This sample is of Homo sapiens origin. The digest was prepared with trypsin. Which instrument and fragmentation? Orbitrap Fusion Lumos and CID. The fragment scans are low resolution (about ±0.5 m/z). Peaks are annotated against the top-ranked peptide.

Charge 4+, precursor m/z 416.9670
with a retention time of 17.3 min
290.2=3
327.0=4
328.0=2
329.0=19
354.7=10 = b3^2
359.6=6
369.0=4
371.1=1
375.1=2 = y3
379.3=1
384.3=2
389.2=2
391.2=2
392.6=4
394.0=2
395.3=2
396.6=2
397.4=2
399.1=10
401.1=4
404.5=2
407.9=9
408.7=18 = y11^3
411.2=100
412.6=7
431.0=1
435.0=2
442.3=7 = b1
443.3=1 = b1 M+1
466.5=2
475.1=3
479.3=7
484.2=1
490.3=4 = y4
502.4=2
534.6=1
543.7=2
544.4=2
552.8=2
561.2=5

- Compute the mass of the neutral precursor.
  The m/z less the proton mass (1.00728), all multiplied by 4, is 1663.839 Da.

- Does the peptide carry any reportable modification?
  Yes, modified as follows: a TMTpro tag on the N-terminus.

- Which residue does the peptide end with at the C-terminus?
  R, arginine.

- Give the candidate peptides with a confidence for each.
  #1 [TMTpro]-HHEASTHADISR, 0.98

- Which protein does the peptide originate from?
  Filaggrin (FLG, P20930), residues 2858 to 2869.

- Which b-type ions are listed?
  b1 and b3.

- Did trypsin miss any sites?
  None.